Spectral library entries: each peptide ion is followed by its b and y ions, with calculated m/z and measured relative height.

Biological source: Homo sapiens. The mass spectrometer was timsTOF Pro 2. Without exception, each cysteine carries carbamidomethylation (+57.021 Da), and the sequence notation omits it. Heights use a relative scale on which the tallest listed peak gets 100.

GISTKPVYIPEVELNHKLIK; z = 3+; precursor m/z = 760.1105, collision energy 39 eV
258.14 53 b3
373.28 48 y3
433.28 29 y7(2+)
480.28 32 b9(2+)
487.29 58 b5
497.81 53 y8(2+)
501.38 12 y4
547.34 86 y9(2+)
584.34 59 b6
593.33 13 b11(2+)
611.86 39 y10(2+)
638.43 57 y5
642.86 53 b12(2+)
660.39 100 y11(2+)
683.41 29 b7
707.38 39 b13(2+)
752.48 11 y6
798.46 60 y13(2+)
846.47 57 b8
865.56 11 y7
896.52 41 y15(2+)
959.56 78 b9
960.57 33 y16(2+)
994.60 11 y8
1093.67 13 y9
1185.65 12 b11
1222.72 36 y10
1319.77 11 y11

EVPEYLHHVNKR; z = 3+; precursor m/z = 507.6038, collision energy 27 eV
327.20 38 y5(2+)
417.26 64 y3
452.27 89 y7(2+)
516.33 79 y4
533.80 100 y8(2+)
598.32 32 y9(2+)
646.85 78 y10(2+)
653.38 64 y5
673.85 14 b11(2+)
731.36 14 b6
790.44 33 y6

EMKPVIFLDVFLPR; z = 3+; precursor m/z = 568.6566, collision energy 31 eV
272.17 14 y2
385.26 39 y3
532.32 100 y4
585.31 15 b5
631.39 46 y5
698.39 27 b6
746.42 97 y6
845.46 7 b7
859.50 30 y7
1006.57 16 y8
1073.57 24 b9

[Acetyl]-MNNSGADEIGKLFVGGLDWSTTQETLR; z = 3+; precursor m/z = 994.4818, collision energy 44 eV
402.14 76 b3
489.18 40 b4
518.29 73 y4
546.20 34 b5
561.28 83 y9(2+)
580.26 43 b11(2+)
617.23 12 b6
618.80 28 y10(2+)
646.35 27 y5
732.26 56 b7
747.40 68 y6
759.87 100 b14(2+)
781.89 13 y14(2+)
848.45 29 y7
861.30 15 b8
935.48 26 y8
974.39 12 b9
1121.56 48 y9
1125.59 24 y20(2+)
1159.50 29 b11
1183.11 56 y21(2+)
1236.59 26 y10
1247.13 17 y23(2+)
1272.59 51 b12
1290.65 63 y24(2+)
1349.67 12 y11
1406.69 12 y12
1419.66 85 b13
1463.71 43 y13
1518.73 12 b14
1562.78 13 y14

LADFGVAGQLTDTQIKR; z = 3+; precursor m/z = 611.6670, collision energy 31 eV
300.16 100 b3
303.21 15 y2
416.30 44 y3
431.24 58 y7(2+)
447.22 45 b4
487.79 8 y8(2+)
504.25 22 b5
544.36 23 y4
551.81 19 y9(2+)
580.33 32 y10(2+)
603.31 29 b6
615.84 76 y11(2+)
645.40 48 y5
665.38 74 y12(2+)
693.89 40 y13(2+)
760.43 40 y6
767.42 54 y14(2+)
824.94 54 y15(2+)
859.43 14 b9
860.45 40 y16(2+)
861.48 26 y7
974.56 37 y8
1102.62 25 y9
1159.64 7 y10
1230.68 28 y11

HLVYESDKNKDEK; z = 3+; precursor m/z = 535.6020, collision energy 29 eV
251.15 100 b2
276.16 34 y2
350.22 55 b3
381.21 72 y6(2+)
391.18 29 y3
482.24 33 y8(2+)
513.28 30 b4
628.29 49 y10(2+)
633.32 29 y5
642.32 100 b5
665.33 12 b11(2+)
677.83 27 y11(2+)
734.37 48 y12(2+)
876.44 45 y7
963.47 32 y8

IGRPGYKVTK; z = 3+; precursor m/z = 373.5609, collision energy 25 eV
248.16 22 y2
347.23 72 y3
424.27 44 b4
475.32 42 y4
481.29 66 b5
503.30 100 y9(2+)
644.35 66 b6
695.41 20 y6
792.46 98 y7

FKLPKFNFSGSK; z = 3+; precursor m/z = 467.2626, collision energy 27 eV
234.14 10 y2
276.17 9 b2
291.17 46 y3
378.20 54 y4
389.25 68 b3
457.74 38 y8(2+)
506.27 100 y9(2+)
525.27 25 y5
562.81 12 y10(2+)
639.31 71 y6
786.38 61 y7
914.47 20 y8
1011.53 12 y9

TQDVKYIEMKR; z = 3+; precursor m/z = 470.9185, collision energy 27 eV
282.15 51 y4(2+)
286.66 26 b5(2+)
303.21 43 y2
338.69 52 y5(2+)
345.14 77 b3
420.23 35 y6(2+)
434.25 89 y3
444.21 19 b4
484.27 71 y7(2+)
489.25 36 b8(2+)
533.81 40 y8(2+)
563.30 70 y4
591.32 18 y9(2+)
618.82 23 b10(2+)
655.35 37 y10(2+)
676.38 100 y5
735.37 21 b6
839.44 52 y6
967.54 60 y7
1066.61 43 y8
1181.63 38 y9